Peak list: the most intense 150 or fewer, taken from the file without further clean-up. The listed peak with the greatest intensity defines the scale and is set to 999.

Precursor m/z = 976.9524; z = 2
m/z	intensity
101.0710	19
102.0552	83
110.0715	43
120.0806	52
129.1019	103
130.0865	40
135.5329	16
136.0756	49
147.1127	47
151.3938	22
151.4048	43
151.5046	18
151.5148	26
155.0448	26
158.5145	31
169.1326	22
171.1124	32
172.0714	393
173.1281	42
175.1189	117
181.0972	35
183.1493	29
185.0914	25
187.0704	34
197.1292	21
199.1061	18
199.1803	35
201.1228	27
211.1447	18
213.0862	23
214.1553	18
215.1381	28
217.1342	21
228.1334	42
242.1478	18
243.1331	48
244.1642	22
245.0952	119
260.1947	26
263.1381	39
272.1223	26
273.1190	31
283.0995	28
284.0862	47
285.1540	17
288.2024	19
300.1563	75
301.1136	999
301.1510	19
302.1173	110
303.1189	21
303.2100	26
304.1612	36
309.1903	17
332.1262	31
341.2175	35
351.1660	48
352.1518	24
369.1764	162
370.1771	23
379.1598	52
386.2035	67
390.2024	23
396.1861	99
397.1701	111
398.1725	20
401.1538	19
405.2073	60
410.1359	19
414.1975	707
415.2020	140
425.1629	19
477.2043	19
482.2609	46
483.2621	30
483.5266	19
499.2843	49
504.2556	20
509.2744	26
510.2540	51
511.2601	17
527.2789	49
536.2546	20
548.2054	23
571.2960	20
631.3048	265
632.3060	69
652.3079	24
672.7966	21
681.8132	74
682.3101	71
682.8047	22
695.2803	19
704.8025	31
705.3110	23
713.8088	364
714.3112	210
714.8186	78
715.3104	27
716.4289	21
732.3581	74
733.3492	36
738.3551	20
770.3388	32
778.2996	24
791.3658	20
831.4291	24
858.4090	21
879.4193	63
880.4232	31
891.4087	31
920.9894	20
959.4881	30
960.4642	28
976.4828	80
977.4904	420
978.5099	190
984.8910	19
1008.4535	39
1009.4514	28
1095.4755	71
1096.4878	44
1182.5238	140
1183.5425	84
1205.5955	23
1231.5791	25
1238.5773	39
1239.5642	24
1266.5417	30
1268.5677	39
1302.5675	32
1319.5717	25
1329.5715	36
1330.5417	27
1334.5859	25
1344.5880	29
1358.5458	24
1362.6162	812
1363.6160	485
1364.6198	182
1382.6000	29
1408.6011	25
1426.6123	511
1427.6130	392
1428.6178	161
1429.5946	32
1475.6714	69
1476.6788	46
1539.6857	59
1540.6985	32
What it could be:
1. NGEIIPM(ox)SSEFTPETER | secure
Molecular formula: C82H129N21O32S
Calculated mass: 1951.8833 Da
Precursor error: +3.5 ppm
Share of listed intensity explained: 72%
Species: Homo sapiens
Measured neutral mass: 1951.890 Da
Explained peaks: {"102.0552": "imm(E)", "120.0806": "imm(F)", "155.0448": "b2-NH3", "171.1124": "TP-CO internal", "172.0714": "b2", "175.1189": "y1", "181.0972": "TP-H2O internal", "183.1493": "IP-CO internal", "187.0704": "GE internal", "199.1061": "TP internal", "211.1447": "IP internal", "215.1381": "EI-CO internal", "243.1331": "EI internal", "245.0952": "PM(ox) internal", "273.1190": "a3", "283.0995": "b3-H2O", "284.0862": "b3-NH3", "300.1563": "GEI internal", "301.1136": "b3", "302.1173": "b3 iso1", "303.1189": "b3 iso2", "304.1612": "y2", "332.1262": "PM(ox)S internal", "386.2035": "a4", "396.1861": "b4-H2O", "397.1701": "b4-NH3", "398.1725": "b4-NH3 iso1", "405.2073": "y3", "414.1975": "b4", "415.2020": "b4 iso1", "499.2843": "a5", "509.2744": "b5-H2O", "510.2540": "b5-NH3", "511.2601": "b5-NH3 iso1", "527.2789": "b5", "631.3048": "y5", "632.3060": "y5 iso1", "681.8132": "y12-CH4SO++", "682.3101": "y12-CH4SO++ iso1", "704.8025": "y12-H2O++", "713.8088": "y12++", "714.3112": "y12++ iso1", "714.8186": "y12++ iso2", "732.3581": "y6", "738.3551": "y13-CH4SO++", "770.3388": "y13++", "858.4090": "b8", "879.4193": "y7", "880.4232": "y7 iso1", "891.4087": "y15++", "1008.4535": "y8", "1009.4514": "y8 iso1", "1095.4755": "y9", "1096.4878": "y9 iso1", "1182.5238": "y10", "1329.5715": "y11", "1362.6162": "y12-CH4SO", "1363.6160": "y12-CH4SO iso1", "1364.6198": "y12-CH4SO iso2", "1408.6011": "y12-H2O", "1426.6123": "y12", "1427.6130": "y12 iso1", "1428.6178": "y12 iso2", "1539.6857": "y13", "1540.6985": "y13 iso1"}

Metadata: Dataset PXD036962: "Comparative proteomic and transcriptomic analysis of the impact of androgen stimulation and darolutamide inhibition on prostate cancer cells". Sample origin: Homo sapiens. Recorded for this sample: strain: VCaP; material: prostate cancer cell line. Protease used: trypsin. Which instrument and fragmentation? Q Exactive Plus and HCD.